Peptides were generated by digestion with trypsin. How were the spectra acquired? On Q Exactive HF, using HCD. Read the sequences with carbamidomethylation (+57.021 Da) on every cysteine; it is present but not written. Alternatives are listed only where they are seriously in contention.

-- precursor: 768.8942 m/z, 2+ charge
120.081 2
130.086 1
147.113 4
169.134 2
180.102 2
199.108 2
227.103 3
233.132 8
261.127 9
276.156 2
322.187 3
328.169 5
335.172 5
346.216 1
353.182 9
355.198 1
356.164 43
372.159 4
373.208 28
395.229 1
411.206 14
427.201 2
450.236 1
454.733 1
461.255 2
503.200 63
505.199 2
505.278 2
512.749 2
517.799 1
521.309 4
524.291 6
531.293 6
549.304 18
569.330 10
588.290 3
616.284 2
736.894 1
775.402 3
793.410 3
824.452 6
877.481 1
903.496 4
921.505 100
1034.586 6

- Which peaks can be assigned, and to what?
  y9 = 921.505; b4 = 503.200; b3 = 356.164; y3 = 373.208; internal PGPTPV = 549.304; y5 = 569.330; internal LM(ox) = 261.127; internal PGPT = 353.182; internal LM(ox)-CO = 233.132; y10 = 1034.586; y8 = 824.452; a3 = 328.169; y9-H2O = 903.496; y1 = 147.113; a5 = 588.290; internal PE = 227.103; y9²⁺ = 461.255; y2 = 276.156; b5 = 616.284; internal PT = 199.108; y3-H2O = 355.198; internal PTPV = 395.229; precursor-CH4SO²⁺ = 736.894; y1-NH3 = 130.086; internal PGPTP = 450.236; y10²⁺ = 517.799

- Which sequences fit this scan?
  (pyro)-QMLM(ox)IPGPTPVPEK (prob. 95%)

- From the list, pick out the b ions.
  b3, b4 and b5.

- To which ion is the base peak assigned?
  For m/z 921.505, the assignment is y9: the last 9 residues (PGPTPVPEK), charge 1+.

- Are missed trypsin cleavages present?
  Count: 0.

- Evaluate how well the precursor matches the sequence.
  The calculated value is m/z 768.8937, and the resulting error is +0.7 ppm.